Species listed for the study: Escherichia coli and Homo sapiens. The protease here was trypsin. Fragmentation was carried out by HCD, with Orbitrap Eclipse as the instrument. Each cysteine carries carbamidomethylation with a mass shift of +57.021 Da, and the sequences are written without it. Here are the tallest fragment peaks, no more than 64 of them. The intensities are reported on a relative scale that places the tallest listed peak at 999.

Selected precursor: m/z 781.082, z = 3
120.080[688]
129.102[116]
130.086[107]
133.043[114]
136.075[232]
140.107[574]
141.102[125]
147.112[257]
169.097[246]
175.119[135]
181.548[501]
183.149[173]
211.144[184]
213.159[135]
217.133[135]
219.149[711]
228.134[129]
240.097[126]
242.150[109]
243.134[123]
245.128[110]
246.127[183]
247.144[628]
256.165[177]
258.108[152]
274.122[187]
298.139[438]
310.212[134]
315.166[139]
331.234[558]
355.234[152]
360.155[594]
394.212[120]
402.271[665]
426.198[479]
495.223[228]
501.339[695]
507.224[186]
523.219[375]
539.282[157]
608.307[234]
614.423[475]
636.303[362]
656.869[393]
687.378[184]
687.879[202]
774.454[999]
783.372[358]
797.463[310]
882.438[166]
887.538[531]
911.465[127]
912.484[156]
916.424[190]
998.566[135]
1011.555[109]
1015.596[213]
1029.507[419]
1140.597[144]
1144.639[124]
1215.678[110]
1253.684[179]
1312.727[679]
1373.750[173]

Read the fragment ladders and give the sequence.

Precursor: m/z 781.082; charge: 3+; neutral mass: 2340.224 Da.

The y series is read from the C-terminus and starts from water plus a proton (19.018):
y1 147.112: +128.094 = K
y ion 331.234: +184.122 = perhaps A + L/I (order unknown)
y ion 402.271: +71.037 = A
y ion 501.339: +99.068 = V
y ion 614.423: +113.084 = L/I
y ion 774.454: +160.031 = C(+57.02)
y ion 887.538: +113.084 = L/I
y ion 1015.596: +128.058 = Q
y ion 1144.639: +129.043 = E
y ion 1215.678: +71.039 = A
y ion 1312.727: +97.049 = P
MH+ minus the last y ion: 1028.50 = an unassigned stretch

b ladder (N-terminus first), start = proton (1.007):
b2 247.144: +246.137 = perhaps F + V (order unknown)
b3 394.212: +147.068 = F
b ion 916.424: +522.212 = an unassigned stretch
b ion 1029.507: +113.083 = L/I

Sequence with mass gaps: (246.137 Da)F(522.212 Da)LPAEQLCLVA(184.122 Da)K. L stands for leucine or isoleucine, which have the same mass.

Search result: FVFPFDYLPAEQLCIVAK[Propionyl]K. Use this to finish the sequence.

246.137: FV, 246.137 by calculation
522.212: PFDY, 522.211 by calculation
184.122: K[Propionyl], 184.121 by calculation
Calculated mass 2340.223 Da; observed 2340.224 Da.

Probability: 0.90
Assigned peaks: imm. F at 120.080 | y1-18 at 129.102 | y1-17 at 130.086 | imm. C(cam) at 133.043 | imm. Y at 136.075 | internal-PA-28 at 141.102 | y1 at 147.112 | internal-PA at 169.097 | internal-LP-28 at 183.149 | internal-LP at 211.144 | internal-IV at 213.159 | internal-FP-28 at 217.133 | a2 at 219.149 | internal-EQ-18 at 240.097 | internal-QL at 242.150 | internal-FP at 245.128 | internal-LC-28 at 246.127 | b2 at 247.144 | internal-AK[Propionyl] at 256.165 | internal-EQ at 258.108 | internal-LC at 274.122 | internal-PAE at 298.139 | y2 at 331.234 | internal-VAK[Propionyl] at 355.234 | internal-PFD at 360.155 | b3 at 394.212 | y3 at 402.271 | internal-PAEQ at 426.198 | y4 at 501.339 | internal-FPFD at 507.224 | internal-PFDY at 523.219 | internal-PAEQL at 539.282 | y5 at 614.423 | internal-PFDYL at 636.303 | y11(2+) at 656.869 | y6 at 774.454 | y7 at 887.538 | b7 at 916.424 | y8-17 at 998.566 | y8 at 1015.596 | b8 at 1029.507 | y9 at 1144.639 | y10 at 1215.678 | y11 at 1312.727